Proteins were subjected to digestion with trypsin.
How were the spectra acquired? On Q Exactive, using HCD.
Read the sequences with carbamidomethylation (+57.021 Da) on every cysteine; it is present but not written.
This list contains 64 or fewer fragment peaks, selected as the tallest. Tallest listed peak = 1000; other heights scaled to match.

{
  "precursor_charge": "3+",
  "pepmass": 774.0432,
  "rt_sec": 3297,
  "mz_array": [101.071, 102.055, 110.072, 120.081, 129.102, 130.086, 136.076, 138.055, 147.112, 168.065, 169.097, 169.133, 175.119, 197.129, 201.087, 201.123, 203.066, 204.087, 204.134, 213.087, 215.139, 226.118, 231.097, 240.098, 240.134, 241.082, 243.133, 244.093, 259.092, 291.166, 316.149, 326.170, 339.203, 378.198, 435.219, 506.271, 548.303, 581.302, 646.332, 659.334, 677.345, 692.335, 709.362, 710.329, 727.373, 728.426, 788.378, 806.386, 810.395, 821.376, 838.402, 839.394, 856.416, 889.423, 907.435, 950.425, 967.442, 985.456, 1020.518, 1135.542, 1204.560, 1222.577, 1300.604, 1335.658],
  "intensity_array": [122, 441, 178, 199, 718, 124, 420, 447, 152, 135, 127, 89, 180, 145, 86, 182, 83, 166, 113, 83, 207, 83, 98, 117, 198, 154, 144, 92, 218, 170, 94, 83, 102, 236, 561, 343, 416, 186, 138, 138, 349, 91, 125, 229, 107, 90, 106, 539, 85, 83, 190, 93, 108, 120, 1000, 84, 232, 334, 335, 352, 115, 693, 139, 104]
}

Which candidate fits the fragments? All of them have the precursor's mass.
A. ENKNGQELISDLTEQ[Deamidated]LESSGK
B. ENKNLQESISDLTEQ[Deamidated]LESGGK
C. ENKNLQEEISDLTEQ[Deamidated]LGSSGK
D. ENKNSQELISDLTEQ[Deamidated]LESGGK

C. Matched b and y ions per candidate: 7 for A, 5 for B, 18 for C and 4 for D.

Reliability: 99%
Marked peaks: {"Q immonium": 101.07, "a1+": 102.06, "y1-H2O+": 129.10, "y1-NH3+": 130.09, "y1+": 147.11, "internal-LT-H2O": 197.13, "internal-IS": 201.12, "internal-SD": 203.07, "y2+": 204.13, "internal-TE-H2O": 213.09, "internal-LT": 215.14, "internal-TE": 231.10, "internal-EE-H2O": 241.08, "internal-EI": 243.13, "b2+": 244.09, "internal-EE": 259.09, "y3+": 291.17, "internal-ISD": 316.15, "y4+": 378.20, "y5+": 435.22, "y6+": 548.30, "b5-H2O+": 581.30, "y7-H2O+": 659.33, "y7+": 677.35, "b6-H2O+": 709.36, "b6+": 727.37, "y8-H2O+": 788.38, "y8+": 806.39, "b7-H2O+": 838.40, "b7-NH3+": 839.39, "b7+": 856.42, "y9-H2O+": 889.42, "y9+": 907.44, "b8-H2O+": 967.44, "b8+": 985.46, "y10+": 1020.52, "y11+": 1135.54, "y12-H2O+": 1204.56, "y12+": 1222.58, "b11+": 1300.60, "y13+": 1335.66}